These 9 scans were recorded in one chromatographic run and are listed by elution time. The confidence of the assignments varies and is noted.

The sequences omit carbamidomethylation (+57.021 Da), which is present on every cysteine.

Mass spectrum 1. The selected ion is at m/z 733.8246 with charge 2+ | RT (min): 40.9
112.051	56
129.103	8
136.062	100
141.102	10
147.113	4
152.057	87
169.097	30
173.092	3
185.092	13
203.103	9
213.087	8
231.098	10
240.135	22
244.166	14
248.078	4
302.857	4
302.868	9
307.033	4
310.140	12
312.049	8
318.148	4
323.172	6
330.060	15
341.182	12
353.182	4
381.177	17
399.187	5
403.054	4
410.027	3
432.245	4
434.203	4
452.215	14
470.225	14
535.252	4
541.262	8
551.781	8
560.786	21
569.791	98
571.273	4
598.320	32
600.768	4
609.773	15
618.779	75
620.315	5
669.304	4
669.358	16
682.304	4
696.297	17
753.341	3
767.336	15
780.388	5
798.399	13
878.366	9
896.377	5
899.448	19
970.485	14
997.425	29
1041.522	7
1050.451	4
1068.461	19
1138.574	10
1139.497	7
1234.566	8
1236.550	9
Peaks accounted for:
* 147.113 = y1 +K
* 244.166 = y2 +P
* 432.245 = y4 +ST
* 696.297 = y6 +PS(+79.97)
* 767.336 = y7 +A
* 896.377 = y8 +E
* 997.425 = y9 +T
* 1068.461 = y10 +A
* 1139.497 = y11 +A
* 1236.550 = y12 +P
* 618.779 = y12²⁺
* 669.304 = y13²⁺ +T
* 231.098 = b2 +ET
* 399.187 = b4 +PA
* 470.225 = b5 +A
* 571.273 = b6 +T
* 129.103 = y1-H2O
* 598.320 = y6-H3PO4
* 669.358 = y7-H3PO4
* 798.399 = y8-H3PO4
* 878.366 = y8-H2O
* 899.448 = y9-H3PO4
* 970.485 = y10-H3PO4
* 1050.451 = y10-H2O
* 1041.522 = y11-H3PO4
* 1138.574 = y12-H3PO4
* 569.791 = y12-H3PO4²⁺
* 609.773 = y12-H2O²⁺
* 620.315 = y13-H3PO4²⁺
* 213.087 = b2-H2O
* 310.140 = b3-H2O
* 381.177 = b4-H2O
* 452.215 = b5-H2O
* 682.304 = b7-H2O
* 753.341 = b8-H2O
* 203.103 = a2
* 141.102 = internal-PA-CO
* 169.097 = internal-PA
* 173.092 = internal-AT
* 240.135 = internal-PAA
* 341.182 = internal-TPAA
* 541.262 = internal-PAATEA
Best match: ETPAATEAPS(+79.97)STPK
Match confidence: 80%
Lower-ranked matches: ETPAATEAPSST(+79.97)PK, 10%; ETPAATEAPSS(+79.97)TPK, 5%
The doubt is over which residue is modified.

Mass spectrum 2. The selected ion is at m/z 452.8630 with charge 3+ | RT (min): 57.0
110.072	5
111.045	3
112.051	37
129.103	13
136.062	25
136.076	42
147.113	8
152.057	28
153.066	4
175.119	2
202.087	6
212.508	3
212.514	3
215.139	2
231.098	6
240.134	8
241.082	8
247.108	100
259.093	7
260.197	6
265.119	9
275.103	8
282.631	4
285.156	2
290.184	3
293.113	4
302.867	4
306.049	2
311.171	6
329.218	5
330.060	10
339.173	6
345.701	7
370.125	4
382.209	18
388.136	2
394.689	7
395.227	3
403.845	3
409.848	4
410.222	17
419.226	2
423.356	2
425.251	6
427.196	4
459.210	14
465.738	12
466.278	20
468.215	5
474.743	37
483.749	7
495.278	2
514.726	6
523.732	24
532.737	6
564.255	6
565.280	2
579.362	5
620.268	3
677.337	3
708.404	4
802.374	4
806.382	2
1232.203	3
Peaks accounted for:
* 147.113 = y1 +K
* 260.197 = y2 +L
* 427.196 = y3 +S(+79.97)
* 564.255 = y4 +H
* 282.631 = y4²⁺
* 677.337 = y5 +I
* 339.173 = y5²⁺
* 806.382 = y6 +E
* 468.215 = y7²⁺ +E
* 532.737 = y8²⁺ +E
* 409.848 = y9³⁺ +Y
* 293.113 = b2 +EY
* 129.103 = y1-H2O
* 329.218 = y3-H3PO4
* 466.278 = y4-H3PO4
* 579.362 = y5-H3PO4
* 290.184 = y5-H3PO4²⁺
* 708.404 = y6-H3PO4
* 394.689 = y6-H2O²⁺
* 419.226 = y7-H3PO4²⁺
* 459.210 = y7-H2O²⁺
* 483.749 = y8-H3PO4²⁺
* 523.732 = y8-H2O²⁺
* 565.280 = y9-H3PO4²⁺
* 275.103 = b2-H2O
* 265.119 = a2
* 370.125 = internal-EEE-H2O
* 388.136 = internal-EEE
* 110.072 = immonium H
* 136.076 = immonium Y
Best match: EYEEEIHS(+79.97)LK
Match confidence: 99%
Lower-ranked matches: none

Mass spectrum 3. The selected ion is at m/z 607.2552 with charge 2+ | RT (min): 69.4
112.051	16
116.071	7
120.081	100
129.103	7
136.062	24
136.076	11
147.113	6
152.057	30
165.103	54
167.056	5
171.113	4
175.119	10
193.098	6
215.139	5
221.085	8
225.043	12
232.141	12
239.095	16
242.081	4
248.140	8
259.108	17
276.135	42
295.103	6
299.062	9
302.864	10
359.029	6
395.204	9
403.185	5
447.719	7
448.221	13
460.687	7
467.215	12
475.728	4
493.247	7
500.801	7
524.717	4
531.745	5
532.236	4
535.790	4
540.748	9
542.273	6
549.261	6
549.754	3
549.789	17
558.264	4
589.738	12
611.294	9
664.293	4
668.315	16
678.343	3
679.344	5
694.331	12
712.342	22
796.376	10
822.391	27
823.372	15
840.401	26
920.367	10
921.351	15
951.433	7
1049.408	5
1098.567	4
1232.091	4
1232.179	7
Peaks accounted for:
* 175.119 = y1 +R
* 232.141 = y2 +G
* 395.204 = y3 +Y
* 542.273 = y4 +F
* 276.135 = b2 +FQ
* 611.294 = y5-H3PO4
* 712.342 = y6-H3PO4
* 840.401 = y7-H3PO4
* 920.367 = y7-H2O
* 921.351 = y7-NH3
* 460.687 = y7-H2O²⁺
* 1049.408 = y8-NH3
* 524.717 = y8-H2O²⁺
* 259.108 = b2-NH3
* 248.140 = a2
* 558.264 = prec-H3PO4²⁺
* 120.081 = immonium F
* 136.076 = immonium Y
Best match: FQQTS(+79.97)FYGR
Match confidence: 95%
Lower-ranked matches: none

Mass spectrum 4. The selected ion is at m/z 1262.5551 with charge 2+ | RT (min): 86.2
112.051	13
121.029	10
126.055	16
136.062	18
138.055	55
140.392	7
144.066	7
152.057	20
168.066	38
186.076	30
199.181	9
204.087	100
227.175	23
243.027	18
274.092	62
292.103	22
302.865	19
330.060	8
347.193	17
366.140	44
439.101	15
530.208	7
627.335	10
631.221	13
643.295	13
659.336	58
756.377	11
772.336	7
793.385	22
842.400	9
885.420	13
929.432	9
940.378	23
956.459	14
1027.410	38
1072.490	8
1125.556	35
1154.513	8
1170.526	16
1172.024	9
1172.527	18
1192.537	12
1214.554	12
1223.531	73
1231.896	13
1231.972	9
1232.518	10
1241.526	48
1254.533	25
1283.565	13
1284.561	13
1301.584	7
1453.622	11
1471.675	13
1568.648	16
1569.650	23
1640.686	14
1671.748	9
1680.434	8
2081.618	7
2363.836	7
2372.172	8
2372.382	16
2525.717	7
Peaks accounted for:
* 347.193 = y3 +AEK
* 659.336 = y6 +PSQ
* 940.378 = y9 +GGS(+79.97)
* 1027.410 = y10 +S
* 1223.531 = y12 +PV
* 1453.622 = y14 +TE
* 1568.648 = y15 +D
* 227.175 = b2 +II
* 627.335 = b6
* 756.377 = b7 +E
* 885.420 = b8 +E
* 956.459 = b9 +A
* 1172.527 = b11 +DT
* 1301.584 = b12 +E
* 842.400 = y9-H3PO4
* 929.432 = y10-H3PO4
* 1125.556 = y12-H3PO4
* 1154.513 = b11-H2O
* 1283.565 = b12-H2O
* 199.181 = a2
* 1284.561 = b12-H2O+i
* 1569.650 = y15+i
Best match: IIVDDAEEADTEPVSGGS(+79.97)PSQAEK
Match confidence: 99%
Lower-ranked matches: none

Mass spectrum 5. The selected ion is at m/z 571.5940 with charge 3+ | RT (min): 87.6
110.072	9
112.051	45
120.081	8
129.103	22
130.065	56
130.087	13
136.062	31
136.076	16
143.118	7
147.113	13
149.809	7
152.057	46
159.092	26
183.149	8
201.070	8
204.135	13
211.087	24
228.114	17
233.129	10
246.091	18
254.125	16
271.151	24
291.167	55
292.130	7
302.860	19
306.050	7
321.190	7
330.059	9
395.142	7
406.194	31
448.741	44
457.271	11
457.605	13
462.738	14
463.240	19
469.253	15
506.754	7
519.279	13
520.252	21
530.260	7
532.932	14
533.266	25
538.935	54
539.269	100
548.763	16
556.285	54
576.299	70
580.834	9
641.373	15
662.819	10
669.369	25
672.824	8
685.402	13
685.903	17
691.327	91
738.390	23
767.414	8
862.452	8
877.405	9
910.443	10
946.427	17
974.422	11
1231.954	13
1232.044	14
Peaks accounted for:
* 147.113 = y1 +K
* 204.135 = y2 +G
* 291.167 = y3 +S
* 406.194 = y4 +D
* 519.279 = y5 +L
* 576.299 = y6 +G
* 691.327 = y7 +D
* 877.405 = y8 +W
* 271.151 = b2 +NR
* 469.253 = b4 +PT
* 556.285 = b5 +S
* 669.369 = b6 +I
* 129.103 = y1-H2O
* 130.087 = y1-NH3
* 946.427 = y9-H3PO4
* 530.260 = y10-H3PO4²⁺
* 672.824 = y13-H3PO4²⁺
* 254.125 = b2-NH3
* 738.390 = b7-H3PO4
* 462.738 = b8-H3PO4²⁺
* 520.252 = b9-H3PO4²⁺
* 548.763 = b10-H3PO4²⁺
* 662.819 = b12-H3PO4²⁺
* 641.373 = a6
* 538.935 = prec-H3PO4³⁺
* 159.092 = immonium W
* 539.269 = prec-H3PO4³⁺+i
Best match: NRPTSIS(+79.97)WDGLDSGK
Match confidence: 99%
Lower-ranked matches: none

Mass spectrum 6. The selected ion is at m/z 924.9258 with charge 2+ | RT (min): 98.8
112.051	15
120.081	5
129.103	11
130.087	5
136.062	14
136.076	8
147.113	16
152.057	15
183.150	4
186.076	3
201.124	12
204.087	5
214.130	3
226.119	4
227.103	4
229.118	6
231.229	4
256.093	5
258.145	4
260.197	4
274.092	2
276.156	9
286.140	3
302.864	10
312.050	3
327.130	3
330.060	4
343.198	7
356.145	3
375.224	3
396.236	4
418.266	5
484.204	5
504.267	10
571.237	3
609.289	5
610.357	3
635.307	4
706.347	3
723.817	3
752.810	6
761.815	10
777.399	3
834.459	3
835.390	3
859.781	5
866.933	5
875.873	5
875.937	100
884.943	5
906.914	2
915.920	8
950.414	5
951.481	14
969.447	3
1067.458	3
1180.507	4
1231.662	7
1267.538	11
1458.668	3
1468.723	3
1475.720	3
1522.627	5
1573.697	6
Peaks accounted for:
* 147.113 = y1 +K
* 276.156 = y2 +E
* 504.267 = y4 +LD
* 777.399 = y7 +SSV
* 1468.723 = y14
* 214.130 = b2 +RG
* 1458.668 = b14
* 1573.697 = b15 +D
* 129.103 = y1-H2O
* 130.087 = y1-NH3
* 258.145 = y2-H2O
* 396.236 = b4-H3PO4
* 571.237 = b11-H2O²⁺
* 1475.720 = b15-H3PO4
* 875.937 = prec-H3PO4²⁺
* 915.920 = prec-H2O²⁺
Best match: RGS(+79.97)ISSMSSVSSVLDEK
Match confidence: 60%
Lower-ranked matches: RGSISSMS(+79.97)SVSSVLDEK, 10%; RGSISSMSS(+79.97)VSSVLDEK, 10%; RGSISS(+79.97)MSSVSSVLDEK, 5%
The doubt is over which residue is modified.

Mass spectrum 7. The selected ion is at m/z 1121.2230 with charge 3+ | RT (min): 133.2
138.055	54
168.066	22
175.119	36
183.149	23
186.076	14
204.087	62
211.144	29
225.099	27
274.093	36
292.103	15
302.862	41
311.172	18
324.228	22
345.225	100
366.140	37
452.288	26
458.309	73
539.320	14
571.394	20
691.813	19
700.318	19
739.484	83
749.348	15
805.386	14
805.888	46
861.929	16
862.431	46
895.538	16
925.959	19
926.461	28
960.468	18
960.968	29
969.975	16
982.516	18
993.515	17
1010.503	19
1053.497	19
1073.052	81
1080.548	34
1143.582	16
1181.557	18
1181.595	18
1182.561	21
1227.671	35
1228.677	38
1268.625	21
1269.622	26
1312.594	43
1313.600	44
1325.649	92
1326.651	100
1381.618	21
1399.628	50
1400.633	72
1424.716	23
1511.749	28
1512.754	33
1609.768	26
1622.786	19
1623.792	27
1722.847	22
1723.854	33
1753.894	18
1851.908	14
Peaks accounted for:
* 175.119 = y1 +R
* 345.225 = y3 +GI
* 458.309 = y4 +L
* 571.394 = y5 +L
* 739.484 = y7 +PA
* 993.515 = y9 +SS(+79.97)
* 1080.548 = y10 +S
* 1181.595 = y11 +T
* 1268.625 = y12 +S
* 1325.649 = y13 +G
* 1424.716 = y14 +V
* 1511.749 = y15 +S
* 1326.651 = y25²⁺
* 225.099 = b2 +SH
* 1053.497 = b10
* 1181.557 = b11 +Q
* 1312.594 = b12 +M
* 1399.628 = b13 +S
* 700.318 = b13²⁺
* 1609.768 = b15 +PI
* 805.386 = b15²⁺
* 1722.847 = b16 +I
* 861.929 = b16²⁺
* 925.959 = b17²⁺ +Q
* 895.538 = y9-H3PO4
* 1227.671 = y13-H3PO4
* 1622.786 = y16-NH3
* 1381.618 = b13-H2O
* 960.468 = b18-H2O²⁺
* 960.968 = b18-NH3²⁺
* 1010.503 = b19-NH3²⁺
* 183.149 = internal-PI-CO
* 211.144 = internal-PI
* 324.228 = internal-PII
* 452.288 = internal-PIIQ
* 539.320 = internal-PIIQS
* 926.461 = b17²⁺+i
* 1182.561 = b11+i
* 1228.677 = y13-H3PO4+i
* 1269.622 = y12+i
* 1313.600 = b12+i
* 1400.633 = b13+i
* 1512.754 = y15+i
* 1623.792 = y16-NH3+i
* 1723.854 = b16+i
Best match: SHPSLSTTNQQMSPIIQSVGSTSSS(+79.97)PALLGIR
Match confidence: 80%
Lower-ranked matches: SHPSLSTTNQQMSPIIQSVGSTSS(+79.97)SPALLGIR, 15%
The doubt is over which residue is modified.

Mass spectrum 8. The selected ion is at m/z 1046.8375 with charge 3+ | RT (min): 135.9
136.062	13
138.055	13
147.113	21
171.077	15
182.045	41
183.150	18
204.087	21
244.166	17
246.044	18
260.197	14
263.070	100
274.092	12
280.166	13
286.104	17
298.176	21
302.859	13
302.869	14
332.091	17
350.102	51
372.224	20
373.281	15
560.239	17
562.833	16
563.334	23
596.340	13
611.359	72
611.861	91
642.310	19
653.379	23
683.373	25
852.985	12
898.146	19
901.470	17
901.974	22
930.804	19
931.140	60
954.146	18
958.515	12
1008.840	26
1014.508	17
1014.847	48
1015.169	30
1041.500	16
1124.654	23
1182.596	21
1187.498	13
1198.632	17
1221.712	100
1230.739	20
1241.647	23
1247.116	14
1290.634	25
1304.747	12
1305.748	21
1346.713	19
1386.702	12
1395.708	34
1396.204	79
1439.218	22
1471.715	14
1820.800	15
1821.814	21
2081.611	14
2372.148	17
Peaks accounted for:
* 147.113 = y1 +K
* 260.197 = y2 +I
* 373.281 = y3 +L
* 1124.654 = y10
* 562.833 = y10²⁺
* 1221.712 = y11 +P
* 611.359 = y11²⁺
* 901.470 = y16²⁺
* 263.070 = b2 +DM(+15.99)
* 350.102 = b3 +S
* 560.239 = b5 +PL
* 1304.747 = y12-H3PO4
* 286.104 = b3-CH4SO
* 332.091 = b3-H2O
* 280.166 = internal-SPL-H2O
* 298.176 = internal-SPL
* 611.861 = y11²⁺+i
* 901.974 = y16²⁺+i
Best match: DM(+15.99)SPLSETEM(+15.99)ALGKDVT(+79.97)PPPETEVVLIK
Match confidence: 85%
Lower-ranked matches: none

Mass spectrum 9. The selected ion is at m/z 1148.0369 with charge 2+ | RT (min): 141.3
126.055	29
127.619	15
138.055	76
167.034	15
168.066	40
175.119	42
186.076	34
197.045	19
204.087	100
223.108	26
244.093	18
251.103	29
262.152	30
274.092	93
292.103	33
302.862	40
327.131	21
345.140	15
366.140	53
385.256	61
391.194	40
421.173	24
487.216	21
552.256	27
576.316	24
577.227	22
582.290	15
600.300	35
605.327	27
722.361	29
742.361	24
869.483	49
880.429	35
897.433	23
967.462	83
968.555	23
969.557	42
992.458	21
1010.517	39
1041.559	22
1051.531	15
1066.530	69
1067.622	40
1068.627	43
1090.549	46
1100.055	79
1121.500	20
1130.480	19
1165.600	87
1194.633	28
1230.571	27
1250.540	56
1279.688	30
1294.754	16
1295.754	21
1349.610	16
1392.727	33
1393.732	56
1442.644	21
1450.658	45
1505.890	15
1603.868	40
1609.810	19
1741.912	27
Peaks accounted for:
* 175.119 = y1 +R
* 385.256 = y3 +PI
* 552.256 = y4 +S(+79.97)
* 722.361 = y6 +GL
* 880.429 = y8 +SA
* 967.462 = y9 +S
* 1066.530 = y10 +V
* 1165.600 = y11 +V
* 1392.727 = y13 +NI
* 251.103 = b2 +SY
* 1130.480 = b10
* 869.483 = y9-H3PO4
* 968.555 = y10-H3PO4
* 1067.622 = y11-H3PO4
* 1294.754 = y13-H3PO4
* 421.173 = b4-H2O
* 223.108 = a2
* 1068.627 = y11-H3PO4+i
* 1295.754 = y13-H3PO4+i
Best match: SYSTSS(+79.97)PINIVVSSAGLS(+79.97)PIR
Match confidence: 45%
Lower-ranked matches: SYSTS(+79.97)SPINIVVSSAGLS(+79.97)PIR, 25%; SYS(+79.97)TSSPINIVVSSAGLS(+79.97)PIR, 20%; SYST(+79.97)SSPINIVVSSAGLS(+79.97)PIR, 5%
The doubt is over which residue is modified.

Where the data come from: The analysed material came from Homo sapiens. The sample: material: brain tissue, entorhinal cortex; clinical group: Alzheimer's disease (Braak stage III-IV); extract: Fe(III)-IMAC phosphopeptide enrichment. Digested with trypsin. Which instrument and fragmentation? Q Exactive HF and HCD.